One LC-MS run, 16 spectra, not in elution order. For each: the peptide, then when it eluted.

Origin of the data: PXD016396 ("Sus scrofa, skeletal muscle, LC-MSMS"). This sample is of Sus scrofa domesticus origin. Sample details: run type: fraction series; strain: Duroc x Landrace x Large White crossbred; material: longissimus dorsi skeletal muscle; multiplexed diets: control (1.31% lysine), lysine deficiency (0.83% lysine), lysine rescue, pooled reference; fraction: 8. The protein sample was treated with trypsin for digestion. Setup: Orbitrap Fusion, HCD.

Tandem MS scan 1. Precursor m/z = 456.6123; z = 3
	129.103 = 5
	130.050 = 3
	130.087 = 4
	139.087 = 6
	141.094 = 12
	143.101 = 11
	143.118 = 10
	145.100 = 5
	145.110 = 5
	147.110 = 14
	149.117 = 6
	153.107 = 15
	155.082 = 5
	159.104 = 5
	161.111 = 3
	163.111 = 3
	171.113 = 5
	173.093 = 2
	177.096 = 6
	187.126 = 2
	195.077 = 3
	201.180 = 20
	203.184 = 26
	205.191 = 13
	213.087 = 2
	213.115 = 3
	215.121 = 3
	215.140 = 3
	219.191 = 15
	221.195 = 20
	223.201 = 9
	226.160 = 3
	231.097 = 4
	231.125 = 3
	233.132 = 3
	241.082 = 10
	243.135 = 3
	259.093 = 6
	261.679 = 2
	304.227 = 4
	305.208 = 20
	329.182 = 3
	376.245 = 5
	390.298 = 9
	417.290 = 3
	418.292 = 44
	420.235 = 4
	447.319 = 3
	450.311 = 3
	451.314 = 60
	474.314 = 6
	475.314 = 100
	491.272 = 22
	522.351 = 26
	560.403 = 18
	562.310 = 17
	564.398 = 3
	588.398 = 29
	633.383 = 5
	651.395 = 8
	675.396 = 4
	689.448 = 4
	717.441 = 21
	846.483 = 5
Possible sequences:
  [iTRAQ8plex]-LGLEEAK[iTRAQ8plex] - high
Labelled peaks:
451.31  y1
226.16  y1²⁺
522.35  y2
261.68  y2²⁺
651.40  y3
418.29  b1
475.31  b2
588.40  b3
717.44  b4
846.48  b5
633.38  y3-H2O
390.30  a1
447.32  a2
560.40  a3
689.45  a4
143.12  internal GL-CO
171.11  internal GL
231.10  internal EE-CO
241.08  internal EE-H2O
259.09  internal EE
305.21  tag ion
Eluted at 38.4 min

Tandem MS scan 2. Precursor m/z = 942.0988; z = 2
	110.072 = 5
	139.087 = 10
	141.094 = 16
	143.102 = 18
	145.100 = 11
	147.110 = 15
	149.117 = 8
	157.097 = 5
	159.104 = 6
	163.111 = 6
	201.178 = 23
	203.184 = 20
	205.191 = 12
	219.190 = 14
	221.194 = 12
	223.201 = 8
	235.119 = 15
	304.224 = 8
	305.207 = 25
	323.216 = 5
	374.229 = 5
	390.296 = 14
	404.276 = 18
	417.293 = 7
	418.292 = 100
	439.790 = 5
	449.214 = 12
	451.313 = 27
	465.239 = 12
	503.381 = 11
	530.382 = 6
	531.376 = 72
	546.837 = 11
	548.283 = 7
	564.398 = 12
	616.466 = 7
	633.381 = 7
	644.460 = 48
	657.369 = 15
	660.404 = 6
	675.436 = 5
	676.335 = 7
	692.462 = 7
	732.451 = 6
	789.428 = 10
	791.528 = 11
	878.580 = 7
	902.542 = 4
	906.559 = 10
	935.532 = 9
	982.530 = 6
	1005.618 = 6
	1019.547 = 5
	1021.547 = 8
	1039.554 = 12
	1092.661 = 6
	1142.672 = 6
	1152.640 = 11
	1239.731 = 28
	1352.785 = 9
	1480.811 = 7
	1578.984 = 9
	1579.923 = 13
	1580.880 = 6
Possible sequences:
  [iTRAQ8plex]-LILPHVDVQLK[iTRAQ8plex] - very high
Labelled peaks:
451.31  y1
564.40  y2
692.46  y3
791.53  y4
906.56  y5
1005.62  y6
1142.67  y7
1239.73  y8
418.29  b1
531.38  b2
644.46  b3
878.58  b5
439.79  b5²⁺
1092.66  b7
546.84  b7²⁺
660.40  b9²⁺
675.44  y3-NH3
390.30  a1
503.38  a2
616.47  a3
235.12  internal PH
449.21  internal PHVD
548.28  internal PHVDV
676.34  internal PHVDVQ
110.07  imm. H
Probably mixed in: [iTRAQ8plex]-VQTVLGPVEPSQLGR (2+), giving b3 633.38, y6 657.37, b4 732.45, y9 982.53, y10 1039.55, y14 1480.81
Eluted at 56.9 min

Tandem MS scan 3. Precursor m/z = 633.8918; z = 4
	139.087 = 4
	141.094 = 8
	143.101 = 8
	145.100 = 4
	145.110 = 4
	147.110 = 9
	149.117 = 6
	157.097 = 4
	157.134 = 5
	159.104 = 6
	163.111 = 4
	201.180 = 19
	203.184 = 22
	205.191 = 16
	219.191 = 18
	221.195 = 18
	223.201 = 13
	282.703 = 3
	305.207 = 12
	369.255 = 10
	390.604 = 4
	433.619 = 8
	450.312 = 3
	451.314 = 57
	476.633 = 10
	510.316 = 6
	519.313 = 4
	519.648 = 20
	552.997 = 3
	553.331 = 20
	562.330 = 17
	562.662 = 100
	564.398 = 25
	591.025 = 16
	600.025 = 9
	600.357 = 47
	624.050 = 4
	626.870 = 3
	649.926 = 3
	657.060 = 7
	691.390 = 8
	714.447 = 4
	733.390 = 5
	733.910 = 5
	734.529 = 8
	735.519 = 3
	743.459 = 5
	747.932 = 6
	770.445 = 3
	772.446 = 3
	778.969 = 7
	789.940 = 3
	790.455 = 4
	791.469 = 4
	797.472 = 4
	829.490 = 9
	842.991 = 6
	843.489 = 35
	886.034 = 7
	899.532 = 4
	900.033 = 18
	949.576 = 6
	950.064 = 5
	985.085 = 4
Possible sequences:
  [iTRAQ8plex]-K[iTRAQ8plex]K[iTRAQ8plex]EEEELVALK[iTRAQ8plex] - very high
Labelled peaks:
451.31  y1
564.40  y2
282.70  y2²⁺
553.33  y7²⁺
369.26  b1²⁺
390.60  b2³⁺
649.93  b3²⁺
433.62  b3³⁺
714.45  b4²⁺
476.63  b4³⁺
778.97  b5²⁺
519.65  b5³⁺
843.49  b6²⁺
562.66  b6³⁺
900.03  b7²⁺
600.36  b7³⁺
949.58  b8²⁺
985.09  b9²⁺
657.06  b9³⁺
691.39  internal K[iTRAQ8plex]EE
Eluted at 43.4 min

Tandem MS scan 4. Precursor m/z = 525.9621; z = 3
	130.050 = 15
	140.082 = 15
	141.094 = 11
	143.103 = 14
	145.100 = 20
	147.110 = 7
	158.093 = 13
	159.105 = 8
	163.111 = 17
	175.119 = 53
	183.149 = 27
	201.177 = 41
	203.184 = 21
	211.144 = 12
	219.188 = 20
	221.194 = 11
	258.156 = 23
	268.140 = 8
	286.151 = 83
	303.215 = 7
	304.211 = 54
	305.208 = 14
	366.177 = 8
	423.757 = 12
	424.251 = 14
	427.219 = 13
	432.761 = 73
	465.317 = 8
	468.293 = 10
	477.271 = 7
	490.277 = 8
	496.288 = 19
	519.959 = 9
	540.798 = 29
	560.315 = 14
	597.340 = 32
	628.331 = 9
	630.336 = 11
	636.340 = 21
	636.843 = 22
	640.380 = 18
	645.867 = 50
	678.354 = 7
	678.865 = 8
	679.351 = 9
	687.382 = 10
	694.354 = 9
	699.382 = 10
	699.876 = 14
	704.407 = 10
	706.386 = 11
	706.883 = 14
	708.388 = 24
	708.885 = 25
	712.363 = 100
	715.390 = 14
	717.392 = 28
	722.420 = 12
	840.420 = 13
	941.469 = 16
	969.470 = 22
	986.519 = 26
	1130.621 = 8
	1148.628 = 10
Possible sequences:
  [Acetyl]-SRPLTDQEK[iTRAQ8plex]R - very high
Labelled peaks:
175.12  y1
304.21  y2²⁺
432.76  y4²⁺
490.28  y5²⁺
540.80  y6²⁺
645.87  y8²⁺
130.05  b1
286.15  b2
496.29  b4
597.34  b5
712.36  b6
840.42  b7
969.47  b8
158.09  y1-NH3
423.76  y4-H2O²⁺
424.25  y4-NH3²⁺
268.14  b2-H2O
366.18  b3-NH3
694.35  b6-H2O
258.16  a2
468.29  a4
941.47  a8
519.96  prec-H2O³⁺
183.15  internal PL-CO
211.14  internal PL
427.22  internal PLTD
Eluted at 17.7 min

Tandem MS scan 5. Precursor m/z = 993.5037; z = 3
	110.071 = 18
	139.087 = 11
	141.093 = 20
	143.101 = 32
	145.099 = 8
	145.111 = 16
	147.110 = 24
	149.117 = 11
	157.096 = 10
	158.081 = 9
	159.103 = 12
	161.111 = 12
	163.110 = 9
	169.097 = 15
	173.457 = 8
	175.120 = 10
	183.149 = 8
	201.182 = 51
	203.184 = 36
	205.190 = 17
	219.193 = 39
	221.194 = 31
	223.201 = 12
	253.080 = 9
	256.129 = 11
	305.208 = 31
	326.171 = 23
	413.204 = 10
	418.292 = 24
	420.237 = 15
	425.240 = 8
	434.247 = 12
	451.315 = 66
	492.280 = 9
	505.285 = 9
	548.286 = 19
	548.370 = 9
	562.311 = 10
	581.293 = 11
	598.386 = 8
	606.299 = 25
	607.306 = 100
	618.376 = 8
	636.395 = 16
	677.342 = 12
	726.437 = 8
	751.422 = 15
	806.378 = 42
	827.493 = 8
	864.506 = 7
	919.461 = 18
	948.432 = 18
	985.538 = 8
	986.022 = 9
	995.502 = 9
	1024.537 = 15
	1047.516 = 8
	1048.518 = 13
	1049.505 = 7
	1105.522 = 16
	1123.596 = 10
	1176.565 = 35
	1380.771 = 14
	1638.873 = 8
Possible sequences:
  [iTRAQ8plex]-DADAEIEGAPASPLDVVC[Carbamidomethyl]LDANK[iTRAQ8plex] - very high
Labelled peaks:
451.32  y1
636.40  y3
751.42  y4
864.51  y5
1024.54  y6
1123.60  y7
562.31  y7²⁺
420.24  b1
606.30  b3
677.34  b4
806.38  b5
919.46  b6
1048.52  b7
1105.52  b8
1176.57  b9
256.13  internal PAS
326.17  internal PLD
413.20  internal SPLD
425.24  internal PLDV
581.29  internal PASPLD
Eluted at 63.6 min

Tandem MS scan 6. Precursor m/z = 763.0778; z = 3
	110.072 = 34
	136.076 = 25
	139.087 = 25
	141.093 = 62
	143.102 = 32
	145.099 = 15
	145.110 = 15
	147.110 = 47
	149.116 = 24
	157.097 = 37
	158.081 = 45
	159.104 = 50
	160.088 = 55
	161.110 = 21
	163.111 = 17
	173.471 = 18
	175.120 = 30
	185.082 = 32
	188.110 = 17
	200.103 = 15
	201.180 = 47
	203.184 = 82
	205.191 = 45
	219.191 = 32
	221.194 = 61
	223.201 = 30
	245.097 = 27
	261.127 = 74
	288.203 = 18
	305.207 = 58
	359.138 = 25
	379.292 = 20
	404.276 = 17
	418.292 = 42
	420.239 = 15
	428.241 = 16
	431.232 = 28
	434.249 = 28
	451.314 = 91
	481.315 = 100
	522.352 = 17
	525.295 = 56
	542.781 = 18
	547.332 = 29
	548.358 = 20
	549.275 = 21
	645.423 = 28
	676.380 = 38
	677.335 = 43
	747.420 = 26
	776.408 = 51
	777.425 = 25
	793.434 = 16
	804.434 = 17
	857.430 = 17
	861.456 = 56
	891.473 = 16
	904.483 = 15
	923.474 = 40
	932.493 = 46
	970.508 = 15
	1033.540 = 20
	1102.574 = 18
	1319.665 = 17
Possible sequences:
  [iTRAQ8plex]-LEEAGGASSVQIEM[Oxidation]NK[iTRAQ8plex] - high
Labelled peaks:
451.31  y1
418.29  b1
547.33  b2
676.38  b3
747.42  b4
804.43  b5
861.46  b6
932.49  b7
Eluted at 46.6 min

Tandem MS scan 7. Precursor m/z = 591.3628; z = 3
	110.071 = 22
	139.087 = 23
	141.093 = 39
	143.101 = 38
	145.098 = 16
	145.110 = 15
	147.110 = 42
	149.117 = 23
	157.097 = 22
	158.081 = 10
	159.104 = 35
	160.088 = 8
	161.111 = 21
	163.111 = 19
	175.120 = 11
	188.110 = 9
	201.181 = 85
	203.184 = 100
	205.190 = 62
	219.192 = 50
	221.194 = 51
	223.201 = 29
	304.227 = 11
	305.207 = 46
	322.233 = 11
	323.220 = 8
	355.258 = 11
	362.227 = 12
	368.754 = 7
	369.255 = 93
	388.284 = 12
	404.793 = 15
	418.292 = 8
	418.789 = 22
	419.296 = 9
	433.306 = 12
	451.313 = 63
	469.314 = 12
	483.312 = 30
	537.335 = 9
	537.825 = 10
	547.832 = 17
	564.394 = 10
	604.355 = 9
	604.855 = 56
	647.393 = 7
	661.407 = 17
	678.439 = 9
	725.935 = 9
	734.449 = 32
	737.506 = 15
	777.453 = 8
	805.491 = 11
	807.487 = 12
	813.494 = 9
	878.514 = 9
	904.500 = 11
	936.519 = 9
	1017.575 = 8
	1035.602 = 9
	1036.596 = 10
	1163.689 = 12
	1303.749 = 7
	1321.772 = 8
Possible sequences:
  [iTRAQ8plex]-K[iTRAQ8plex]VEENIK[iTRAQ8plex] - high
Labelled peaks:
451.31  y1
564.39  y2
678.44  y3
807.49  y4
936.52  y5
1035.60  y6
737.51  b1
369.26  b1²⁺
418.79  b2²⁺
483.31  b3²⁺
547.83  b4²⁺
604.86  b5²⁺
1321.77  b6
433.31  y1-H2O
661.41  y3-NH3
1017.58  y6-H2O
1303.75  b6-H2O
Eluted at 26.8 min

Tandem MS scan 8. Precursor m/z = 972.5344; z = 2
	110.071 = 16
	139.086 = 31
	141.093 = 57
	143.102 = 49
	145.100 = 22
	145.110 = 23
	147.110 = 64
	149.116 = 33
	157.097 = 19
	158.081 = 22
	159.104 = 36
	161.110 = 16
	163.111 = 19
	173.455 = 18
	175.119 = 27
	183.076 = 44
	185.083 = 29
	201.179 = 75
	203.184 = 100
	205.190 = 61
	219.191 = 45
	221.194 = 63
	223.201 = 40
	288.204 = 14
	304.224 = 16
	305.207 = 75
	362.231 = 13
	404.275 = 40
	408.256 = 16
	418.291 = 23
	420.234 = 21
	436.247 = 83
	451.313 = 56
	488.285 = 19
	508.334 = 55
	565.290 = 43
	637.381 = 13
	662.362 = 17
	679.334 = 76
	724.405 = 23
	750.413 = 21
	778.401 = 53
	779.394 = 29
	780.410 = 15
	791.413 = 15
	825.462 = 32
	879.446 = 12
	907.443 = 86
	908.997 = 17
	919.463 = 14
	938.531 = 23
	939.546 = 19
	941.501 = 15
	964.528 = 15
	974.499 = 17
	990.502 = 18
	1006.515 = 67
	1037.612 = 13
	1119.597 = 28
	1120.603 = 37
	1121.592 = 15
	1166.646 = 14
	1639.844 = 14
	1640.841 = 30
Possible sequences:
  [iTRAQ8plex]-MENVEVITSEGK[iTRAQ8plex] - very high
Labelled peaks:
451.31  y1
508.33  y2
637.38  y3
724.41  y4
825.46  y5
938.53  y6
1037.61  y7
1166.65  y8
436.25  b1
565.29  b2
679.33  b3
778.40  b4
907.44  b5
1006.52  b6
1119.60  b7
408.26  a1
879.45  a5
1120.60  b7+i
Eluted at 49.1 min

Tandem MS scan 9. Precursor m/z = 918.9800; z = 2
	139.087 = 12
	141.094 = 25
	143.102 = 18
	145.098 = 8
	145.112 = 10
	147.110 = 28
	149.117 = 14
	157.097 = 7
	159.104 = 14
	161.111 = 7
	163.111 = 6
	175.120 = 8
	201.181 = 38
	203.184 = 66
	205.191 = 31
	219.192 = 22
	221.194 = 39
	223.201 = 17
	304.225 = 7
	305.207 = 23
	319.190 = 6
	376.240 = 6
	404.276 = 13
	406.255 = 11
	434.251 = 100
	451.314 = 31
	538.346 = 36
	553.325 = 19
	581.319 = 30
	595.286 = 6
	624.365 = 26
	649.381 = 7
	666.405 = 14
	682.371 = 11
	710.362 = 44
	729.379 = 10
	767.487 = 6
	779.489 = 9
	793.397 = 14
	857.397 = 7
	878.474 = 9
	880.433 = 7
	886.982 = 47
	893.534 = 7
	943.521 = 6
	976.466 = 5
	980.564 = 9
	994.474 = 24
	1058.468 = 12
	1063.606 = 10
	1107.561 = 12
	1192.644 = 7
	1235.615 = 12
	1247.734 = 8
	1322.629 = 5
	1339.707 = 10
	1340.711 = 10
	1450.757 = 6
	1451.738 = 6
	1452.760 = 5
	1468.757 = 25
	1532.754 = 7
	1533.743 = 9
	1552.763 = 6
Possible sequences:
  [iTRAQ8plex]-EFEM[Oxidation]SNLQSK[iTRAQ8plex] - very high
Labelled peaks:
451.31  y1
538.35  y2
666.41  y3
779.49  y4
893.53  y5
980.56  y6
434.25  b1
581.32  b2
710.36  b3
857.40  b4
1058.47  b6
649.38  y3-NH3
1063.61  y7-CH4SO
1192.64  y8-CH4SO
1339.71  y9-CH4SO
793.40  b4-CH4SO
880.43  b5-CH4SO
994.47  b6-CH4SO
1107.56  b7-CH4SO
1235.62  b8-CH4SO
406.26  a1
553.33  a2
682.37  a3
886.98  prec-CH4SO²⁺
1340.71  y9-CH4SO+i
Eluted at 35.7 min

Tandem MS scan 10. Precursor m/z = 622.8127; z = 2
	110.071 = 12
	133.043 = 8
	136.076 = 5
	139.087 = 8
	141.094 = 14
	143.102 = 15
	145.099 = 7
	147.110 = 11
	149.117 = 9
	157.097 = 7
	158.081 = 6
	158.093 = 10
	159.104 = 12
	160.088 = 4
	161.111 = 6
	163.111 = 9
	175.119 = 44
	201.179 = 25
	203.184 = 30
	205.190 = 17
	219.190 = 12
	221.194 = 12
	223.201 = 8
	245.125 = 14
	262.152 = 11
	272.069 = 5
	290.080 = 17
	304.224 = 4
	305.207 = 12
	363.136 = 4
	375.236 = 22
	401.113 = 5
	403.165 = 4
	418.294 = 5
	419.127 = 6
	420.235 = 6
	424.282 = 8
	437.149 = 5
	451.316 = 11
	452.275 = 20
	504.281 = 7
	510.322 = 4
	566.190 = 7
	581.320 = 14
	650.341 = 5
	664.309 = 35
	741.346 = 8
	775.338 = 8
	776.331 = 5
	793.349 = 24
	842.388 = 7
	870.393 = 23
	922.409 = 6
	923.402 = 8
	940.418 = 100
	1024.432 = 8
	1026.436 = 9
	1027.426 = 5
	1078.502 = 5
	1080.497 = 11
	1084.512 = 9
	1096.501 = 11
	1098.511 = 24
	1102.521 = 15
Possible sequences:
  [iTRAQ8plex]-FEC[Carbamidomethyl]EISR - very high
Labelled peaks:
175.12  y1
262.15  y2
375.24  y3
504.28  y4
664.31  y5
793.35  y6
452.28  b1
581.32  b2
741.35  b3
870.39  b4
158.09  y1-NH3
245.13  y2-NH3
775.34  y6-H2O
776.33  y6-NH3
424.28  a1
403.17  internal C[Carbamidomethyl]EI
133.04  imm. C(cam)
Eluted at 38.5 min

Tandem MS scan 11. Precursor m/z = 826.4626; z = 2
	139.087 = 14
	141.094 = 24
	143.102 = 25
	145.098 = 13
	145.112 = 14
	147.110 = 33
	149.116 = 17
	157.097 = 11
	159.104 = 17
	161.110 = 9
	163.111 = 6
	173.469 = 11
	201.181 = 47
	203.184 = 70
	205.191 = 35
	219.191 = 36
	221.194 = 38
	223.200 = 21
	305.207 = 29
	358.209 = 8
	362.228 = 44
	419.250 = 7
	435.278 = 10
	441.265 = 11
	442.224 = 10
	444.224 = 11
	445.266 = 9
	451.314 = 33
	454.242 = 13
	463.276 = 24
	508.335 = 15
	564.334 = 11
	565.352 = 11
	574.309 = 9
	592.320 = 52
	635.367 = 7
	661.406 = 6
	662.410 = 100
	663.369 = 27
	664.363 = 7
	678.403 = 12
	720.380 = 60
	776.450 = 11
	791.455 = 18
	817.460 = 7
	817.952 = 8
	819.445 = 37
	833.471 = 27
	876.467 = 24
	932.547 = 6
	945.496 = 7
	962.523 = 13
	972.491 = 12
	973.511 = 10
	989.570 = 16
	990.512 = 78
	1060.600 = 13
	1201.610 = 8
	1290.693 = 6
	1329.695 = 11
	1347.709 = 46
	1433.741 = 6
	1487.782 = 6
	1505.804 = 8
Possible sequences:
  [iTRAQ8plex]-GTEAGVGNPGGK[iTRAQ8plex] - very high
Labelled peaks:
451.31  y1
508.34  y2
565.35  y3
662.41  y4
776.45  y5
833.47  y6
932.55  y7
989.57  y8
1060.60  y9
1290.69  y11
362.23  b1
463.28  b2
592.32  b3
663.37  b4
720.38  b5
819.45  b6
876.47  b7
990.51  b8
1201.61  b11
445.27  b2-H2O
574.31  b3-H2O
972.49  b8-H2O
435.28  a2
564.33  a3
791.46  a6
817.46  prec-H2O²⁺
817.95  prec-NH3²⁺
157.10  internal GV
Eluted at 23.6 min

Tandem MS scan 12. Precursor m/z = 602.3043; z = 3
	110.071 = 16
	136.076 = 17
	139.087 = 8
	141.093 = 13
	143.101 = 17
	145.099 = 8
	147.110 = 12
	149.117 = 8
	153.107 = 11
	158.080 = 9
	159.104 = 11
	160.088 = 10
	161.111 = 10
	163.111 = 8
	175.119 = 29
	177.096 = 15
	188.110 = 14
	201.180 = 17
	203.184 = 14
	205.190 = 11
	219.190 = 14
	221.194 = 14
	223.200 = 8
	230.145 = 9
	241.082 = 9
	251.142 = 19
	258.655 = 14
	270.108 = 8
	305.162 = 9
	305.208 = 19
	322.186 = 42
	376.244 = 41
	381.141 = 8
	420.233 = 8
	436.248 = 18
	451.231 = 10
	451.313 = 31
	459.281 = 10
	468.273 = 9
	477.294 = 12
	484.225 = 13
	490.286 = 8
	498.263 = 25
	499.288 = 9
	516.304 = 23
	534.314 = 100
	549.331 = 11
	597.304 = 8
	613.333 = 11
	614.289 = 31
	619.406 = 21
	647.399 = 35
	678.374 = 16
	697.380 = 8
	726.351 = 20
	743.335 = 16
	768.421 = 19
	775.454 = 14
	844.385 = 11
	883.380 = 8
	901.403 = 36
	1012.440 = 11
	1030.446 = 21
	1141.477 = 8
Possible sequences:
  [iTRAQ8plex]-ATGLQEGTEYEFR - very high
Labelled peaks:
175.12  y1
322.19  y2
451.23  y3
614.29  y4
743.34  y5
844.39  y6
901.40  y7
1030.45  y8
376.24  b1
477.29  b2
534.31  b3
647.40  b4
775.45  b5
305.16  y2-NH3
883.38  y7-H2O
1012.44  y8-H2O
1141.48  y9-NH3
459.28  b2-H2O
516.30  b3-H2O
619.41  a4
136.08  imm. Y
Eluted at 46.9 min

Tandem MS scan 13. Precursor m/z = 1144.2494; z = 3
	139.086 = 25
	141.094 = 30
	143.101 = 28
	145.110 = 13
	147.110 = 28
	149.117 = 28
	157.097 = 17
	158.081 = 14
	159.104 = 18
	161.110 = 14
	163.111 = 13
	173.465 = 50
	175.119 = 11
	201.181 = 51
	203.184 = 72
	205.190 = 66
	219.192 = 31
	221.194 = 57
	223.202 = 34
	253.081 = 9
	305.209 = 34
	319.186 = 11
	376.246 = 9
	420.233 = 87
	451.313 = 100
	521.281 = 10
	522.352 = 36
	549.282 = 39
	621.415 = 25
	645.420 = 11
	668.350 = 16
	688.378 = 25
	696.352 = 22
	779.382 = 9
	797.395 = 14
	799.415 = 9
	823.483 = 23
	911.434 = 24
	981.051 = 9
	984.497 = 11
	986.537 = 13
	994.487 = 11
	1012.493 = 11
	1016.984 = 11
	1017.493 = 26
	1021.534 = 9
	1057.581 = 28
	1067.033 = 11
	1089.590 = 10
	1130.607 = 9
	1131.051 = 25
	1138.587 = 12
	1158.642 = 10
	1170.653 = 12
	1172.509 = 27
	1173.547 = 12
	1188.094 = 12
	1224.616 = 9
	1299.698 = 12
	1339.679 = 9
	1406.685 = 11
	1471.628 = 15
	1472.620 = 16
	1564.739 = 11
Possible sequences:
  [iTRAQ8plex]-DEFTNTC[Carbamidomethyl]PSDK[iTRAQ8plex]EVEIAYSDVAK[iTRAQ8plex] - very high
Labelled peaks:
451.31  y1
522.35  y2
621.42  y3
823.48  y5
986.54  y6
1057.58  y7
1170.65  y8
1299.70  y9
420.23  b1
549.28  b2
696.35  b3
797.40  b4
911.43  b5
1012.49  b6
1172.51  b7
1471.63  b10
1016.98  b12²⁺
1131.05  b14²⁺
779.38  b4-H2O
994.49  b6-H2O
521.28  a2
668.35  a3
1138.59  prec-NH3³⁺
305.21  tag ion
1017.49  b12²⁺+i
1472.62  b10+i
Eluted at 54.2 min

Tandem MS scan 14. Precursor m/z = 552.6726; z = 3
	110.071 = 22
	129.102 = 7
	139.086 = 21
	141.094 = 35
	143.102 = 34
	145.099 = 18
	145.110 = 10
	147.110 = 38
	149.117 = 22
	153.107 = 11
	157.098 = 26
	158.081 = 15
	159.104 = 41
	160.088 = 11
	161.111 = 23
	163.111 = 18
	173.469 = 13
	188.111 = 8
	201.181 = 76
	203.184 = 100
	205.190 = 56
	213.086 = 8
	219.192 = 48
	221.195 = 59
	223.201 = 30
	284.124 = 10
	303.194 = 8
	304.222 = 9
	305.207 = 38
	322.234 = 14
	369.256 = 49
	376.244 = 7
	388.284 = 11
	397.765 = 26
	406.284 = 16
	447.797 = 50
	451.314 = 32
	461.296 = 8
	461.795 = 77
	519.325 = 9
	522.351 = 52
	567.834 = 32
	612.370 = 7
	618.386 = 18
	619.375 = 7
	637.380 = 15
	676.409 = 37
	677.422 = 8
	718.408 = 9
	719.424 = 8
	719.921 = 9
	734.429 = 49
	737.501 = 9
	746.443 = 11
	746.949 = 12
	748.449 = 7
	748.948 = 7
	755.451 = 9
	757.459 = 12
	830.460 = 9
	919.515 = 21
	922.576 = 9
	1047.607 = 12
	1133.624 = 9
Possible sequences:
  [iTRAQ8plex]-K[iTRAQ8plex]GQPDAK[iTRAQ8plex] - very high
Labelled peaks:
451.31  y1
522.35  y2
637.38  y3
734.43  y4
919.52  y6
737.50  b1
369.26  b1²⁺
397.77  b2²⁺
922.58  b3
461.80  b3²⁺
567.83  b5²⁺
619.38  y3-H2O
284.12  internal PDA
305.21  tag ion
Eluted at 14.7 min

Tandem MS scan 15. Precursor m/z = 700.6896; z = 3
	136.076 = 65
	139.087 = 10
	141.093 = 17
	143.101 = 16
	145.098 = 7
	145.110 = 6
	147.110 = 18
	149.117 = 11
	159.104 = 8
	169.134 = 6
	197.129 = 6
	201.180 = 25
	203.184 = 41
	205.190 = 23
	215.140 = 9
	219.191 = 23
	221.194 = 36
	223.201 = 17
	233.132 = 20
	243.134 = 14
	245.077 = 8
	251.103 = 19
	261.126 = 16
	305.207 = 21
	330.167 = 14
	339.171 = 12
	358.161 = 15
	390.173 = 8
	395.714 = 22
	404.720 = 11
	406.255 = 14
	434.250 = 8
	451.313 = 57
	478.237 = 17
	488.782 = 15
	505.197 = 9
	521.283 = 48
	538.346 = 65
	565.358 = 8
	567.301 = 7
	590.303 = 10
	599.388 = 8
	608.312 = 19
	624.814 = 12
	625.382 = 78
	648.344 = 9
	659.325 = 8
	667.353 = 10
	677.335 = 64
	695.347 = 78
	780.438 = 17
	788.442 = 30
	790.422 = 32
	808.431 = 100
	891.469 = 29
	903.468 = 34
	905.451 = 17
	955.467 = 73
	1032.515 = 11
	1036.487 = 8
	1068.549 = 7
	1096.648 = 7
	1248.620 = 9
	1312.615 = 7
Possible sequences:
  [iTRAQ8plex]-TDSSLM[Oxidation]LEDYSSK[iTRAQ8plex] - very high
Labelled peaks:
451.31  y1
538.35  y2
625.38  y3
788.44  y4
903.47  y5
1032.52  y6
406.26  b1
521.28  b2
608.31  b3
695.35  b4
808.43  b5
955.47  b6
1068.55  b7
1312.62  b9
590.30  b3-H2O
677.34  b4-H2O
790.42  b5-H2O
891.47  b6-CH4SO
1248.62  b9-CH4SO
667.35  a4
780.44  a5
215.14  internal LE-CO
233.13  internal LM[Oxidation]-CO
243.13  internal LE
245.08  internal ED
251.10  internal YS
261.13  internal LM[Oxidation]
358.16  internal LED
136.08  imm. Y
Eluted at 45.7 min

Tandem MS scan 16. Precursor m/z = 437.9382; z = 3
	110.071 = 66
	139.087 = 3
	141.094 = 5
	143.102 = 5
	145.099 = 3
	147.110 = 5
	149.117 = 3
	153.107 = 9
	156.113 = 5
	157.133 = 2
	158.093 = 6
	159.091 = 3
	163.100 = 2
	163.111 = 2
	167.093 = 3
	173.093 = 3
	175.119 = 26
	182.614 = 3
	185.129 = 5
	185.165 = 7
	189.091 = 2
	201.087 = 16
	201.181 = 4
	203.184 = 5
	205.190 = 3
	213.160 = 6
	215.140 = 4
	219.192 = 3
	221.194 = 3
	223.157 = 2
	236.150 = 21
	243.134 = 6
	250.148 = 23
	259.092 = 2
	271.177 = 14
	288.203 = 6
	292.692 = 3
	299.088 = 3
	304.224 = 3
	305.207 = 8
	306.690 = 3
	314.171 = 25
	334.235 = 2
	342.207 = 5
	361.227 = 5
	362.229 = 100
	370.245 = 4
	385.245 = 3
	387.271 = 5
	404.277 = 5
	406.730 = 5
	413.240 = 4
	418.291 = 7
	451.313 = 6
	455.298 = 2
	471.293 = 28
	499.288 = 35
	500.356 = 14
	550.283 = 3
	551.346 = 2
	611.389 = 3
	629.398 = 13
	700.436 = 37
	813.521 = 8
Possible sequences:
  [iTRAQ8plex]-GHIAELVLR - very high
Labelled peaks:
175.12  y1
288.20  y2
387.27  y3
500.36  y4
629.40  y5
700.44  y6
813.52  y7
499.29  b2
250.15  b2²⁺
306.69  b3²⁺
342.21  b4²⁺
406.73  b5²⁺
158.09  y1-NH3
271.18  y2-NH3
370.25  y3-NH3
611.39  y5-H2O
334.24  a1
471.29  a2
157.13  internal IA-CO
173.09  internal AE-CO
185.13  internal IA
185.17  internal LV-CO
201.09  internal AE
213.16  internal LV
215.14  internal EL-CO
243.13  internal EL
314.17  internal IAE
413.24  internal AELV
110.07  imm. H
Eluted at 43.5 min